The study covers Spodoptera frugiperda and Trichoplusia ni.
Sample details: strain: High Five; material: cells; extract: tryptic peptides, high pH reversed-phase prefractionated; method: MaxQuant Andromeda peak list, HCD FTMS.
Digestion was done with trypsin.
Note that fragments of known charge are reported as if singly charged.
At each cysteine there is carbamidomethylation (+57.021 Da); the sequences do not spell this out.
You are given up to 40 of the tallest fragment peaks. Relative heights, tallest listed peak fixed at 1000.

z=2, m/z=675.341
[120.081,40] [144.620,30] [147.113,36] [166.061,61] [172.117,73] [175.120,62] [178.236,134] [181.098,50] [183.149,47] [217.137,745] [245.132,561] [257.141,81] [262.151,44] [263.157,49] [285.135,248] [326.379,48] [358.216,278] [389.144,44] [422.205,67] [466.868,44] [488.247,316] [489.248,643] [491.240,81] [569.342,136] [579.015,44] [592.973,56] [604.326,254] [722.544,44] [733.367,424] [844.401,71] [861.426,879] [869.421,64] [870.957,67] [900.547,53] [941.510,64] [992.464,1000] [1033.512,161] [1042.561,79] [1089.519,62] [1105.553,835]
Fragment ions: 175.12 (y1) | 491.24 (y4) | 604.33 (y5) | 733.37 (y6) | 861.43 (y7) | 992.46 (y8) | 1105.55 (y9) | 245.13 (b2) | 358.22 (b3) | 844.40 (y7-NH3) | 217.14 (a2)
Sequence: MLLMQELNAMR
Confidence: 99%
Elemental formula: C56H100N16O16S3 | Explained intensity: 64% | Bonds covered: 7 of 10 | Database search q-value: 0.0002 | Source protein: Uncharacterized protein LOC113501163 (LOC113501163, A0A7E5WC89) | Residues: 121-131 | Measured neutral mass: 1348.667 Da